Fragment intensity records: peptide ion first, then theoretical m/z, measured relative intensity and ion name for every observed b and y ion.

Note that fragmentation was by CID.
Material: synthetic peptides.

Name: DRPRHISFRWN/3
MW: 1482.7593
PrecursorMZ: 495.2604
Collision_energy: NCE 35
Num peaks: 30
185.098 12 b3 2+
238.124 3 y3 2+
263.148 42 b4 2+
272.135 26 b2
311.658 9 y4 2+
319.140 12 y2
331.678 13 b5 2+
355.174 13 y5 2+
369.188 21 b3
388.220 22 b6 2+
411.716 17 y6 2+
431.736 57 b7 2+
475.241 99 y3
480.246 93 y7 2+
505.270 18 b8 2+
525.289 56 b4
558.297 84 y8 2+
583.320 40 b9 2+
606.823 80 y9 2+
622.310 53 y4
662.348 8 b5
676.360 100 b10 2+
684.873 29 y10 2+
709.342 44 y5
775.432 9 b6
822.426 16 y6
862.464 7 b7
959.485 8 y7
1009.533 1 b8
1115.586 1 y8

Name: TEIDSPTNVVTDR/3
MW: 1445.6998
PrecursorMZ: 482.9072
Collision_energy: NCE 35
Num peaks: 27
175.119 7 y1
196.100 1 y3 2+
231.098 28 b2
245.635 15 y4 2+
290.146 5 y2
295.169 4 y5 2+
344.182 10 b3
352.190 9 y6 2+
391.194 71 y3
402.714 8 y7 2+
451.241 10 y8 2+
459.209 15 b4
490.262 100 y4
494.757 3 y9 2+
552.270 8 y10 2+
589.330 24 y5
608.812 26 y11 2+
643.293 20 b6
703.373 6 y6
744.341 4 b7
804.421 2 y7
858.384 7 b8
901.474 1 y8
957.452 7 b9
988.506 1 y9
1056.521 1 b10
1103.533 1 y10

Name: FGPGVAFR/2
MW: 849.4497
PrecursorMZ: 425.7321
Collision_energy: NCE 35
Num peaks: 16
175.119 1 y1
205.097 3 b2
275.161 1 y5 2+
302.150 1 b3
322.187 3 y2
323.687 100 y6 2+
352.198 4 y7 2+
359.171 2 b4
393.224 15 y3
458.240 11 b5
492.293 3 y4
529.277 2 b6
549.314 3 y5
646.367 7 y6
676.345 1 b7
703.389 3 y7

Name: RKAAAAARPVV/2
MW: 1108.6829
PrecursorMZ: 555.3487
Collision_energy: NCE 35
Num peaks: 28
217.155 1 y2
249.661 1 b5 2+
271.176 2 y5 2+
285.180 3 b6 2+
285.203 3 b2
306.695 2 y6 2+
314.207 11 y3
320.698 2 b7 2+
342.214 1 y7 2+
356.240 2 b3
377.732 9 y8 2+
398.749 100 b8 2+
413.251 1 y9 2+
427.278 3 b4
447.275 5 b9 2+
470.309 4 y4
477.298 9 y10 2+
496.809 30 b10 2+
541.346 5 y5
569.352 5 b6
612.383 8 y6
640.389 18 b7
683.420 7 y7
754.457 25 y8
796.490 8 b8
825.494 30 y9
893.543 1 b9
953.589 39 y10

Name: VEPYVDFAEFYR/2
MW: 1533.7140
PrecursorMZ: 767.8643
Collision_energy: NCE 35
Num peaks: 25
229.118 1 b2
326.171 1 b3
338.182 1 y2
474.217 1 y7 2+
485.251 2 y3
489.234 1 b4
523.751 1 y8 2+
588.303 2 b5
605.282 1 y9 2+
614.293 2 y4
653.809 100 y10 2+
685.330 2 y5
703.330 1 b6
718.330 1 y11 2+
832.399 2 y6
850.398 1 b7
921.435 2 b8
947.426 5 y7
1046.494 2 y8
1050.478 1 b9
1197.546 1 b10
1209.557 1 y9
1306.610 8 y10
1360.610 1 b11
1435.653 1 y11

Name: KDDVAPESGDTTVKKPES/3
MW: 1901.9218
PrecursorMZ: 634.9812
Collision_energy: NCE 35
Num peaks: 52
180.082 1 b3 2+
235.092 1 y2
244.129 5 b2
265.134 1 b5 2+
294.671 1 y5 2+
332.145 10 y3
344.205 1 y6 2+
359.156 4 b3
378.182 1 b7 2+
394.729 3 y7 2+
421.698 1 b8 2+
445.253 16 y8 2+
450.209 1 b9 2+
458.225 6 b4
460.240 10 y4
502.767 2 y9 2+
507.722 1 b10 2+
529.262 15 b5
531.277 5 y10 2+
558.246 5 b11 2+
574.793 17 y11 2+
588.335 20 y5
608.770 8 b12 2+
626.314 13 b6
639.315 1 y12 2+
658.304 2 b13 2+
687.404 38 y6
687.841 38 y13 2+
722.352 4 b14 2+
723.360 32 y14 2+
755.357 12 b7
772.894 29 y15 2+
786.399 12 b15 2+
788.451 8 y7
830.407 59 y16 2+
834.926 3 b16 2+
842.389 4 b8
887.921 100 y17 2+
889.499 9 y8
899.411 6 b9
899.447 6 b17 2+
1004.526 2 y9
1014.437 11 b10
1061.547 2 y10
1115.485 3 b11
1148.579 2 y11
1216.533 1 b12
1277.622 1 y12
1315.601 2 b13
1374.675 3 y13
1443.696 2 b14
1445.712 1 y14

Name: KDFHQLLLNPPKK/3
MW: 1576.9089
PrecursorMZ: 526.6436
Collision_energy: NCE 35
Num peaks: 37
196.102 1 b3 2+
235.160 4 y4 2+
244.129 15 b2
264.632 4 b4 2+
275.208 3 y2
292.182 8 y5 2+
328.661 26 b5 2+
348.724 6 y6 2+
372.261 9 y3
385.203 63 b6 2+
391.198 3 b3
405.266 8 y7 2+
441.745 79 b7 2+
461.808 8 y8 2+
469.313 100 y4
498.287 57 b8 2+
528.257 2 b4
555.309 72 b9 2+
583.356 76 y5
594.367 12 y10 2+
603.835 8 b10 2+
652.362 8 b11 2+
656.315 12 b5
667.901 33 y11 2+
696.440 78 y6
716.409 46 b12 2+
725.414 87 y12 2+
769.399 15 b6
809.524 50 y7
882.483 16 b7
922.608 15 y8
995.567 7 b8
1050.667 3 y9
1109.610 10 b9
1187.726 1 y10
1206.663 1 b10
1303.716 1 b11

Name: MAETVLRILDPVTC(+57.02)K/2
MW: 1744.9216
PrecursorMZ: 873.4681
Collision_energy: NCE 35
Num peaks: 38
307.143 2 y2
332.127 1 b3
401.218 1 b7 2+
408.191 7 y3
433.175 1 b4
473.257 1 y8 2+
507.260 1 y4
514.302 1 b9 2+
532.244 1 b5
551.308 1 y9 2+
571.816 1 b10 2+
604.312 60 y5
607.850 1 y10 2+
620.342 1 b11 2+
645.328 1 b6
657.384 1 y11 2+
707.908 4 y12 2+
719.339 5 y6
720.400 1 b13 2+
772.429 2 y13 2+
800.415 2 b14 2+
801.429 3 b7
807.948 2 y14 2+
832.423 5 y7
914.513 2 b8
945.507 2 y8
1027.597 11 b9
1101.609 2 y9
1142.624 100 b10
1214.693 2 y10
1239.677 1 b11
1313.761 1 y11
1338.745 7 b12
1414.809 1 y12
1439.793 3 b13
1543.851 1 y13
1599.823 2 b14
1614.888 1 y14

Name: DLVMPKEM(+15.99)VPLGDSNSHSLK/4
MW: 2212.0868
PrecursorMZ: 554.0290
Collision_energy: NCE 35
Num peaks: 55
174.118 1 y3 2+
191.111 1 y5 3+
229.118 3 b2
229.126 3 y6 3+
258.136 1 y7 3+
260.197 1 y2
286.164 1 y5 2+
296.479 1 y8 3+
315.486 1 y9 3+
328.187 1 b3
342.691 1 b6 2+
343.185 1 y6 2+
347.229 1 y3
353.181 1 y10 3+
385.532 14 y11 3+
386.701 1 y7 2+
407.212 1 b7 2+
418.554 1 y12 3+
444.215 1 y8 2+
459.227 1 b4
472.725 3 y9 2+
480.730 1 b8 2+
484.288 1 y4
510.580 1 y14 3+
529.267 2 y10 2+
530.264 6 b9 2+
571.320 1 y5
577.794 20 y11 2+
578.791 3 b10 2+
585.630 2 y16 3+
627.328 2 y12 2+
629.310 8 y17 3+
635.333 1 b11 2+
651.973 1 b18 3+
662.333 100 y18 3+
684.375 1 b6
685.363 1 y6
689.668 1 b19 3+
721.357 1 b13 2+
764.873 1 b14 2+
765.367 1 y14 2+
772.395 1 y7
813.417 1 b7
821.894 1 b15 2+
829.414 1 y15 2+
865.410 1 b16 2+
887.422 1 y8
943.461 1 y17 2+
944.443 1 y9
960.453 1 b8
977.456 1 b18 2+
1049.537 1 y19 2+
1057.527 1 y10
1059.521 2 b9
1156.574 1 b10

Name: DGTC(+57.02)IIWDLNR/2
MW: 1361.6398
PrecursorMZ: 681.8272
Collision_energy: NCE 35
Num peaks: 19
274.103 4 b3
289.162 11 y2
402.246 14 y3
434.134 6 b4
465.264 1 y7 2+
517.273 49 y4
545.279 18 y8 2+
547.218 31 b5
595.803 4 y9 2+
624.314 4 y10 2+
660.302 43 b6
703.352 100 y5
816.436 74 y6
846.381 24 b7
929.520 19 y7
961.408 8 b8
1074.492 9 b9
1089.551 8 y8
1188.535 4 b10